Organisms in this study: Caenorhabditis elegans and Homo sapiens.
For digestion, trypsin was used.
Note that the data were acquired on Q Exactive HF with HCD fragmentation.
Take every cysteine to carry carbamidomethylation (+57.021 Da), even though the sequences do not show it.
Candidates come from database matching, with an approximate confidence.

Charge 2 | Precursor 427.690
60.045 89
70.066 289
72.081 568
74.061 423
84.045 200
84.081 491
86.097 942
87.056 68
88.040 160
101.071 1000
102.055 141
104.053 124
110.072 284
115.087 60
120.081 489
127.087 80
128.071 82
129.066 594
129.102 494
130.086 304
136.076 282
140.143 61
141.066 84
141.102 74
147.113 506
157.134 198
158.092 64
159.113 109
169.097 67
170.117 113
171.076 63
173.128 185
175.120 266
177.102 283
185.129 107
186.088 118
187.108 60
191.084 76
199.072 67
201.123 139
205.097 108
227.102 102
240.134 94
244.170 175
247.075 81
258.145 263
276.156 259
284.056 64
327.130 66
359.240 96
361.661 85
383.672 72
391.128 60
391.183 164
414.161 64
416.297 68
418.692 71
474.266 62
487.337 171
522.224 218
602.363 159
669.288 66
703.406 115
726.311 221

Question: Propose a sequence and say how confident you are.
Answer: GAGFMDEK
Reliability: 99%

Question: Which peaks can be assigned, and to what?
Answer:
- immonium E-18, 84.05
- immonium K-17, 84.08
- immonium D, 88.04
- a2, 101.07
- immonium E, 102.06
- immonium M, 104.05
- immonium F, 120.08
- b2, 129.07
- y1-18, 129.10
- y1-17, 130.09
- y1, 147.11
- a3, 158.09
- b3, 186.09
- y2-18, 258.15
- y2, 276.16
- y3, 391.18
- y4, 522.22
- y5, 669.29
- y6, 726.31

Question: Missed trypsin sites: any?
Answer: The peptide contains none.

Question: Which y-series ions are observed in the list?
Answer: y1, y2, y3, y4, y5 and y6.

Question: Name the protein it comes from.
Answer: SAP domain-containing protein (acin-1, P91156, Caenorhabditis elegans), residues 476 to 483.

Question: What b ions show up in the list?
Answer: b2 and b3.